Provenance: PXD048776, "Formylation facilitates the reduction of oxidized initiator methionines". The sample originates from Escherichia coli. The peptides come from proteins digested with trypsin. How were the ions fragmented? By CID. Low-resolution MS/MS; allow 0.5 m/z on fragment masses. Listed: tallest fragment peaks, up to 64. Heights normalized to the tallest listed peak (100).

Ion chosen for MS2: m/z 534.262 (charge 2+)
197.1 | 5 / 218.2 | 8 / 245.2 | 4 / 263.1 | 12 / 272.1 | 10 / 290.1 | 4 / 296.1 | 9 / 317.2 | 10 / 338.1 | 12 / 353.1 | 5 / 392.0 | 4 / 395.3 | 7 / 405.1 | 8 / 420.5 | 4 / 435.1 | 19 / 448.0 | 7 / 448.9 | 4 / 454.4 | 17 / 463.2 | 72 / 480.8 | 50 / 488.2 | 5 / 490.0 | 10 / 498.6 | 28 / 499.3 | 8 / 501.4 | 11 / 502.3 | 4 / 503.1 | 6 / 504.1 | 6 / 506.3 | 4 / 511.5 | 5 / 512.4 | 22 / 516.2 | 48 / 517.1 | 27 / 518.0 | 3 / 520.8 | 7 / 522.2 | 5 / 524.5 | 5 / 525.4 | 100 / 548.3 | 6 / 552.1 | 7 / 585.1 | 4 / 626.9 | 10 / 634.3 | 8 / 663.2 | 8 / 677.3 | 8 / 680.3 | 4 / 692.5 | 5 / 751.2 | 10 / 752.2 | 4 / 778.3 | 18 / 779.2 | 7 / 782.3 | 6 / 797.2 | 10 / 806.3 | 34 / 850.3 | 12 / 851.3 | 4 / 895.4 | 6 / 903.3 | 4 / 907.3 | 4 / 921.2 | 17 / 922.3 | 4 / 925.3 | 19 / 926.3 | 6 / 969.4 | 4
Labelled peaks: y2 = 218.2; y3 = 317.2; y5 = 663.2; y6 = 778.3; y7 = 925.3; y7++ = 463.2; y8++ = 498.6; b3 = 290.1; b4 = 405.1; b6 = 751.2; b7 = 850.3; b8 = 921.2; y7-H2O = 907.3; y7-H2O++ = 454.4; b3-H2O = 272.1; b5-NH3 = 516.2; b8-H2O = 903.3; p-H2O++ = 525.4; b6 M+1 = 752.2; y6 M+1 = 779.2; b7 M+1 = 851.3; b8 M+1 = 922.3; y7 M+1 = 926.3
Likeliest peptide: AAFDQW[Dioxidation]VAK (0.80)
Observed mass: 1066.509 Da